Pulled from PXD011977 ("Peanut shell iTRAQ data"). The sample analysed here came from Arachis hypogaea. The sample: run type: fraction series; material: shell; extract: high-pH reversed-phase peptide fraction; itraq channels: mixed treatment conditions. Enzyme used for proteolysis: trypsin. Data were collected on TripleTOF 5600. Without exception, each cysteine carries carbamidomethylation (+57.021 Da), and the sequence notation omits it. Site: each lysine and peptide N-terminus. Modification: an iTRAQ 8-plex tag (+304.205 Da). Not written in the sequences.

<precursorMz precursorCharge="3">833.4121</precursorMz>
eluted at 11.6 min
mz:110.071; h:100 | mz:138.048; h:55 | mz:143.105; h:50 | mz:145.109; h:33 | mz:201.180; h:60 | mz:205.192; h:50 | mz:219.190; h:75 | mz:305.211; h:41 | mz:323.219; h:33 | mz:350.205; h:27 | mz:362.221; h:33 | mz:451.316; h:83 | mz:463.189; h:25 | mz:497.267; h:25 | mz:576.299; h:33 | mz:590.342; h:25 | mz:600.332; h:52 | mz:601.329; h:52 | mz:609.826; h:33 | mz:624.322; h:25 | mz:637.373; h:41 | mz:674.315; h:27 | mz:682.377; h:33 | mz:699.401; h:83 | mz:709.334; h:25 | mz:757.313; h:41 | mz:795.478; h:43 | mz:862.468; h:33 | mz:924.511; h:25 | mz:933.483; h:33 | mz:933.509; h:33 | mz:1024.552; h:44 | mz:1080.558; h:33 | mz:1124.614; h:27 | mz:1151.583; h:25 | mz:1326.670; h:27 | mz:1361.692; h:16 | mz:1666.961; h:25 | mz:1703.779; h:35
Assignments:
mz,ion
451.316,y1 +K
682.377,y4 +GSS
795.478,y5 +L
1024.552,y7 +ND
609.826,y9(2+) +HG
674.315,y10(2+) +E
362.221,b1 +G
600.332,b3 +TH
699.401,b4 +V
350.205,b4(2+)
862.468,b5 +Y
933.509,b6 +A
1080.558,b7 +F
1151.583,b8 +A
576.299,b8(2+)
709.334,b10(2+) +EH
1703.779,b13 +GND
601.329,y9-NH3(2+)
110.071,imm(H)
305.211,cleaved tag
Top hit: GTHVYAFAEHGNDLGSSK
How sure: almost certain
Molecular formula: C96[13C]14H168N30[15N]2O34 | Share of listed intensity explained: 56% | Measured neutral mass: 2497.214 Da